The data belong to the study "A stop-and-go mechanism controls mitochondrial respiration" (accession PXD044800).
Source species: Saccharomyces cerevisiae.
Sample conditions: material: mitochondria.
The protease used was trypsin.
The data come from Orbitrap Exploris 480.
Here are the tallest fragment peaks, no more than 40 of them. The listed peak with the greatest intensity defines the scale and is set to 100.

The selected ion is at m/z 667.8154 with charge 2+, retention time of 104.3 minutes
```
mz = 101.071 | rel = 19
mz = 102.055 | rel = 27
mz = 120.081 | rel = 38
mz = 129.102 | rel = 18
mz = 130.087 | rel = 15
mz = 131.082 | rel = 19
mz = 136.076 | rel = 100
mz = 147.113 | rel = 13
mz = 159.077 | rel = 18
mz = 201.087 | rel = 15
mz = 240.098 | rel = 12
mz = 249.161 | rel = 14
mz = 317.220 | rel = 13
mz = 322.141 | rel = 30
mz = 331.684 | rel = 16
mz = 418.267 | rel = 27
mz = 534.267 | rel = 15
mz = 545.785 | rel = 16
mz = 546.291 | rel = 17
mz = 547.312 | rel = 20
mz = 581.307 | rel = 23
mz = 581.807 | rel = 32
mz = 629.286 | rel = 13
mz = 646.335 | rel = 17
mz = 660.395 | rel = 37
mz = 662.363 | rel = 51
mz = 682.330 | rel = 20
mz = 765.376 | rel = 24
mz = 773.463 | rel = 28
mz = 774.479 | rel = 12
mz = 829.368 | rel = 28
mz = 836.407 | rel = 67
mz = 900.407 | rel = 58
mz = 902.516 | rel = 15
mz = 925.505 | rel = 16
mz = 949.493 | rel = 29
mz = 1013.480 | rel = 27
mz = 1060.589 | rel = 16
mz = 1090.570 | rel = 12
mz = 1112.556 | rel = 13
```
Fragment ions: 120.08 = F immonium | 131.08 = a2 | 136.08 = Y immonium | 159.08 = b2 | 322.14 = b3 | 682.33 = y5 | 765.38 = y6-CH4SO | 829.37 = y6 | 836.41 = y7-CH4SO | 900.41 = y7 | 949.49 = y8-CH4SO | 1013.48 = y8 | 1112.56 = y9-CH4SO
Possible sequences:
1. SAYLAM(ox)C(cam)LSFR: 0.99
Modified residues: oxidation on M6 and carbamidomethylation on C7; Cleavages seen: 5 of 10; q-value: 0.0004; Protein: External NADH-ubiquinone oxidoreductase 1, mitochondrial (NDE1, P40215); Residues the ladder does not order: S1-A2, C7-R11
Probably mixed in: KPIHADPPSFAEQSTSAEILETGIK, 4+, precursor 667.35. Ions: 147.11 = y1 | 317.22 = y3 | 418.27 = y4 | 547.31 = y5 | 660.40 = y6 | 662.36 = b6 | 902.52 = y8 | 1060.59 = y10 | 1090.57 = b10